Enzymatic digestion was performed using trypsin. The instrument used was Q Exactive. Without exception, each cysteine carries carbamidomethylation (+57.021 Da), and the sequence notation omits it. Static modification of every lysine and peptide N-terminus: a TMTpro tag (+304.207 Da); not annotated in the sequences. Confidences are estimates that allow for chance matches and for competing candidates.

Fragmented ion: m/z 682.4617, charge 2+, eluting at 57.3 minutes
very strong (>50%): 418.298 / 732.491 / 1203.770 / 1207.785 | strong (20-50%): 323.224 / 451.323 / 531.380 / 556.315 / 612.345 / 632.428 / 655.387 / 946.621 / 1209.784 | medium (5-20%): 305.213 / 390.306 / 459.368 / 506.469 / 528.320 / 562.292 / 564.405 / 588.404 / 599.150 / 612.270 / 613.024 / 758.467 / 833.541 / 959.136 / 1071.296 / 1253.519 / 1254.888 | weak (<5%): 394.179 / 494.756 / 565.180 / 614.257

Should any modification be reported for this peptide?
Modifications to report: none.

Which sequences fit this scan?
ILTPALK
Match probability: 95%

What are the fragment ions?
cleaved tag	305.21
a1	390.31
b1	418.30
y1	451.32
b2	531.38
y2	564.41
b3	632.43
y4	732.49
y5	833.54
y6	946.62